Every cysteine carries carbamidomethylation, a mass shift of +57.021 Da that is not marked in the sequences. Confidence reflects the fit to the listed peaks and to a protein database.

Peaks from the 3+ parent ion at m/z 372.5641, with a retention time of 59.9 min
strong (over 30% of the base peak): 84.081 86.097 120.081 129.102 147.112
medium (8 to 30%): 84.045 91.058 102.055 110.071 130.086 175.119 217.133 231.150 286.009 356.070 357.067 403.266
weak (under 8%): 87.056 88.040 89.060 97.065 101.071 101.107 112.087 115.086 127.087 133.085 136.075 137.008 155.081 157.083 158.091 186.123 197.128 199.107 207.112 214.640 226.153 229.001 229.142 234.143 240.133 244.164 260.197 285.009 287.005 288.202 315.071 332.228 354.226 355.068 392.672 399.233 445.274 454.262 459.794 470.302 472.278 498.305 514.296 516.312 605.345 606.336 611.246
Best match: KLTELQAGKK
How sure: 0.90
Mods: none
Chemical formula: C49H90N14O15
Calculated monoisotopic mass: 1114.6710 Da
Precursor mass error: -0.5 ppm
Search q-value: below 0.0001
Neutral mass: 1114.670 Da
Fragment annotation:
- E-H2O immonium, 84.045
- K-NH3 immonium, 84.081
- L/I immonium, 86.097
- Q immonium, 101.071
- a1, 101.107
- E immonium, 102.055
- y1-H2O, 129.102
- y1-NH3, 130.086
- y1, 147.112
- y3, 332.228
- y4, 403.266
- b4-H2O, 454.262
- b4, 472.278
- y5-NH3, 514.296

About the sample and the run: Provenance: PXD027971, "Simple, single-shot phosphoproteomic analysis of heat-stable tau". Species in the dataset: Macaca mulatta and Rattus norvegicus. The sample: material: dorsolateral prefrontal cortex; time: 28.6 years of age; age group: aged; extract: heat-stable fraction, total lysate (unenriched). The enzyme used for digestion was trypsin. MS used: Q Exactive.